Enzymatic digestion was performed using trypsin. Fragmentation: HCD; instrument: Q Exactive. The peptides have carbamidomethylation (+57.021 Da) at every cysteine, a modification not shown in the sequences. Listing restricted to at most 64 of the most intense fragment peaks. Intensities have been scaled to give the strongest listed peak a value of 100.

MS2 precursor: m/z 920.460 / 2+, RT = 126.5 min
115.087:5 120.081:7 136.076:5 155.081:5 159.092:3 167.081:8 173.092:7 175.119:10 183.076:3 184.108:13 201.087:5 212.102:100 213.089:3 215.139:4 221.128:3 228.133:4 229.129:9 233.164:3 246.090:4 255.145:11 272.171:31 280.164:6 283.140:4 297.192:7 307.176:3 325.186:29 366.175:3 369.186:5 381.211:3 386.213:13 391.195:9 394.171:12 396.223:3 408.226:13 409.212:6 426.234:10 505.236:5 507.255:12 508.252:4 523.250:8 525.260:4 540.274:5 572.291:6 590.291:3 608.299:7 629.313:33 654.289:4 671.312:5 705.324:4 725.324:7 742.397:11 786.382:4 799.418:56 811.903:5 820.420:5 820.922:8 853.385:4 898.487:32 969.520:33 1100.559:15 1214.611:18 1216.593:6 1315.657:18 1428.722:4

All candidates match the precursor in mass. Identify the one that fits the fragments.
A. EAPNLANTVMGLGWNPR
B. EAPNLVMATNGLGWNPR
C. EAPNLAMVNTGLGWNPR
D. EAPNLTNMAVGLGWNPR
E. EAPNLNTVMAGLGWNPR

The answer is D. b and y ions with a match: 12 for A, 13 for B, 12 for C, 16 for D and 13 for E.

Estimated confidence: 0.99
Ion assignments:
PN internal 212.10
y7 799.42
y9 969.52
y5 629.31
y8 898.49
y2 272.17
PNL internal 325.19
y12 1315.66
y11 1214.61
y10 1100.56
PN-CO internal 184.11
y3 386.21
b5-H2O 507.26
b4-H2O 394.17
y6 742.40
y2-NH3 255.15
y1 175.12
PNLT internal 426.23
y15²⁺ M+1 820.92
a2 173.09
b6-H2O 608.30
y4 572.29
PNLTNM internal 671.31
y3-NH3 369.19
y15-NH3²⁺ 811.90
PNLTN internal 540.27
b2 201.09
y15²⁺ 820.42
b8-H2O 853.39
LT internal 215.14
NM internal 246.09
y13 1428.72
b5 525.26
NL internal 228.13
APN internal 283.14
b2-H2O 183.08
W immonium 159.09
APNL internal 396.22